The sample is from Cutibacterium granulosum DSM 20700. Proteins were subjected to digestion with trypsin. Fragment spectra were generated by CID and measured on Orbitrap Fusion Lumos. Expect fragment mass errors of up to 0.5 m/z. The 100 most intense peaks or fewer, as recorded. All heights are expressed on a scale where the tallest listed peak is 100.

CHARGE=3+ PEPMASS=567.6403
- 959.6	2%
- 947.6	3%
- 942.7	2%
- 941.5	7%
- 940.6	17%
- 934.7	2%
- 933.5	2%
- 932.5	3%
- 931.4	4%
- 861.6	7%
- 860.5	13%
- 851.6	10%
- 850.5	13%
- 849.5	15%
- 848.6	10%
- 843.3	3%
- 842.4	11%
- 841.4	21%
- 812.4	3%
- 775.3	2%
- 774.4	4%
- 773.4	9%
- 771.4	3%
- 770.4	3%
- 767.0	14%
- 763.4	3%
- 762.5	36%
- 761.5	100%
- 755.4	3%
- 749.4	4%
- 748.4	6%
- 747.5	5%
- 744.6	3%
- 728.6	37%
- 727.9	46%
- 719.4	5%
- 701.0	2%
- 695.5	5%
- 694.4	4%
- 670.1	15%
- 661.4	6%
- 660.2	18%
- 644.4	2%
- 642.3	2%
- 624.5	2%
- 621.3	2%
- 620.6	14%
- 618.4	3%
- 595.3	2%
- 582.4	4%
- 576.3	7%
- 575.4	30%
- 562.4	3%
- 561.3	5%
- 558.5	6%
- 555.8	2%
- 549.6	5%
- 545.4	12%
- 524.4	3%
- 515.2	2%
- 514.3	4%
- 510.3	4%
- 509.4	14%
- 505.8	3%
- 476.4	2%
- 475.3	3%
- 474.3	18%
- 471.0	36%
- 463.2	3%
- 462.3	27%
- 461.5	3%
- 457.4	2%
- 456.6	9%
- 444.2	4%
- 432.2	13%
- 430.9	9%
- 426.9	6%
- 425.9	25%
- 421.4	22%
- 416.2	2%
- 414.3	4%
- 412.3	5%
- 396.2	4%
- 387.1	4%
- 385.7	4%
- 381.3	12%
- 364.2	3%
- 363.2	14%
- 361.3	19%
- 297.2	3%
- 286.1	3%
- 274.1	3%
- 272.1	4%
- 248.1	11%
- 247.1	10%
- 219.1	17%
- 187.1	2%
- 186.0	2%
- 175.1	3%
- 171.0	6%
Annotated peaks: 248.1 y2, 363.2 y3, 462.3 y4, 575.4 y5, 761.5 y6, 381.3 y6++, 860.5 y7, 430.9 y7++, 727.9 y13++, 247.1 b2, 432.2 b4, 545.4 b5, 642.3 b6, 770.4 b7, 385.7 b7++, 841.4 b8, 421.4 b8++, 940.6 b9, 471.0 b9++, 620.6 b11++, 670.1 b12++, 286.1 b3-H2O, 219.1 a2, 364.2 y3 M+1, 463.2 y4 M+1, 576.3 y5 M+1, 762.5 y6 M+1, 842.4 b8 M+1, 861.6 y7 M+1, 941.5 b9 M+1
Possible identities:
1. DMGKLPQAVWIVDTK | 0.99
Modifications: none | Elemental formula: C77H125N19O22S | Calculated monoisotopic mass: 1699.8967 Da | Precursor mass error: +1.4 ppm | Cleavages seen: 11 of 14 | Measured neutral mass: 1699.899 Da